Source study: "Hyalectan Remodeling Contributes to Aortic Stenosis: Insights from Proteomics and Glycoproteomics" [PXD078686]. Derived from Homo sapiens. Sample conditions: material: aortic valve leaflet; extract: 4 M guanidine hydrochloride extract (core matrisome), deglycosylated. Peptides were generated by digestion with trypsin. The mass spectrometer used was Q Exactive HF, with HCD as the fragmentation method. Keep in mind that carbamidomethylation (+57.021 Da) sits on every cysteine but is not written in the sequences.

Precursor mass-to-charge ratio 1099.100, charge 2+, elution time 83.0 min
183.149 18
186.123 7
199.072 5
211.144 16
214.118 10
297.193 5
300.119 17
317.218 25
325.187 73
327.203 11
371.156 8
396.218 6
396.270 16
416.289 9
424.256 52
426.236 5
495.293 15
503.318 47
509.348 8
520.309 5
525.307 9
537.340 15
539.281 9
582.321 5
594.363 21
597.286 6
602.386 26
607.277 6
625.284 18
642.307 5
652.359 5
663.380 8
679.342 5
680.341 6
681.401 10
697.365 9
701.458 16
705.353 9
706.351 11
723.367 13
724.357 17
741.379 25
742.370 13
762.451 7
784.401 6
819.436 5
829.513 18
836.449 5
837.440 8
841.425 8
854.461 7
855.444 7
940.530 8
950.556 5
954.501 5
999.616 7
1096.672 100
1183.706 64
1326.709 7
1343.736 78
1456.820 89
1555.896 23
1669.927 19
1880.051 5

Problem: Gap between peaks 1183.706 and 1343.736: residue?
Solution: Observed difference: 160.030. Matching residue: cysteine (C) with carbamidomethylation. Residue mass: 160.031.

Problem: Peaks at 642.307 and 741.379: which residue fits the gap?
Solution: Subtraction gives 99.072, which matches the residue mass of valine (V) (99.068).

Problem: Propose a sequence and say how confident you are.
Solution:
1) DTTPLNVLCSPGIQVVSVGIK (99%)

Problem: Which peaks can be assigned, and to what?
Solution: internal PL-CO at 183.149, internal NV-CO at 186.123, b2-H2O at 199.072, internal PL at 211.144, internal NV at 214.118, b3-H2O at 300.119, y3 at 317.218, internal PLN at 325.187, internal LNV at 327.203, y4 at 416.289, internal PLNV at 424.256, internal TPLN at 426.236, internal PGIQV at 495.293, y5 at 503.318, internal PLNVL at 537.340, internal PGIQVV at 594.363, y6 at 602.386, b6-NH3 at 625.284, b6 at 642.307, internal PLNVLC at 697.365, y7 at 701.458, b7-H2O at 723.367, b7-NH3 at 724.357, b7 at 741.379, y8 at 829.513, b8-H2O at 836.449, b8-NH3 at 837.440, b8 at 854.461, y18^2 at 940.530, y10 at 999.616, y11 at 1096.672, y12 at 1183.706, y13-NH3 at 1326.709, y13 at 1343.736, y14 at 1456.820, y15 at 1555.896, y16 at 1669.927, y18 at 1880.051

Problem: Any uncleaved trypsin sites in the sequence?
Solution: Missed sites: 0.

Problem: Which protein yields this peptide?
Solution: Collagen alpha-1(VI) chain (COL6A1, P12109), residues 737 to 757.

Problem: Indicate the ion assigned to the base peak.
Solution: The ion observed at m/z 1096.672 is y11. It represents the last 11 residues (PGIQVVSVGIK), charge 1+.